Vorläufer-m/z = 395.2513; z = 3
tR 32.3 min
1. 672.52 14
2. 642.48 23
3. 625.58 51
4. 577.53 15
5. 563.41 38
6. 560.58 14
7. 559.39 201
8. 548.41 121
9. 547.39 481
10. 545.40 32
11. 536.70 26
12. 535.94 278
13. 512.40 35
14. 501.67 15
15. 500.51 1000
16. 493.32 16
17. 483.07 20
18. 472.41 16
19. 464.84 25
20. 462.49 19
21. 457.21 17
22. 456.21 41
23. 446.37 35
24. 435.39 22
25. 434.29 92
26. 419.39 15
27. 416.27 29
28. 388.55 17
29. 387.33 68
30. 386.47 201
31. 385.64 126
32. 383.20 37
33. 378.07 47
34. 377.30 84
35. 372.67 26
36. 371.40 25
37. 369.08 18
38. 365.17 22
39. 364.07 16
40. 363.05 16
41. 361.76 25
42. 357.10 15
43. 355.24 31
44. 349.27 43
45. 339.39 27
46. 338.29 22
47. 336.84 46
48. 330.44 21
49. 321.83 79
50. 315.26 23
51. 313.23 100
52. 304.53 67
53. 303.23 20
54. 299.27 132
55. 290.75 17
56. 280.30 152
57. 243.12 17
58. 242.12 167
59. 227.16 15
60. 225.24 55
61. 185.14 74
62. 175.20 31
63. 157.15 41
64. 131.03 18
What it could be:
1. LAAQKLPITTK	99%
PTMs: none
Molecular formula: C54H98N14O15
Calculated mass: 1182.7336 Da
Mass error: -1.3 ppm
Share of listed intensity explained: 45%
Bond coverage: 7 of 10
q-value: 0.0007
Measured neutral mass: 1182.732 Da
Explained peaks:
1. 672.52 14 unknown
2. 642.48 23 unknown
3. 625.58 51 b6
4. 577.53 15 unknown
5. 563.41 38 unknown
6. 560.58 14 y5 13C
7. 559.39 201 y5
8. 548.41 121 unknown
9. 547.39 481 unknown
10. 545.40 32 unknown
11. 536.70 26 unknown
12. 535.94 278 y10++
13. 512.40 35 b5
14. 501.67 15 unknown
15. 500.51 1000 y9++
16. 493.32 16 unknown
17. 483.07 20 unknown
18. 472.41 16 unknown
19. 464.84 25 y8++
20. 462.49 19 unknown
21. 457.21 17 unknown
22. 456.21 41 unknown
23. 446.37 35 unknown
24. 435.39 22 unknown
25. 434.29 92 unknown
26. 419.39 15 unknown
27. 416.27 29 unknown
28. 388.55 17 unknown
29. 387.33 68 unknown
30. 386.47 201 unknown
31. 385.64 126 unknown
32. 383.20 37 unknown
33. 378.07 47 unknown
34. 377.30 84 unknown
35. 372.67 26 unknown
36. 371.40 25 unknown
37. 369.08 18 unknown
38. 365.17 22 unknown
39. 364.07 16 unknown
40. 363.05 16 unknown
41. 361.76 25 b7++
42. 357.10 15 unknown
43. 355.24 31 unknown
44. 349.27 43 y3
45. 339.39 27 unknown
46. 338.29 22 unknown
47. 336.84 46 y6++
48. 330.44 21 unknown
49. 321.83 79 unknown
50. 315.26 23 unknown
51. 313.23 100 b6++
52. 304.53 67 unknown
53. 303.23 20 unknown
54. 299.27 132 unknown
55. 290.75 17 unknown
56. 280.30 152 y5++
57. 243.12 17 unknown
58. 242.12 167 unknown
59. 227.16 15 unknown
60. 225.24 55 unknown
61. 185.14 74 b2
62. 175.20 31 unknown
63. 157.15 41 a2
64. 131.03 18 unknown

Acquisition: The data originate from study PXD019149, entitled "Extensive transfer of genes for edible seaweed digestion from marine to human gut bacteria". Derived from Bacteroides thetaiotaomicron. The sample: strain: 3731. Digestion protease: trypsin. MS/MS on LTQ Orbitrap Classic, fragmentation by CID. Expect fragment mass errors of up to 0.5 m/z.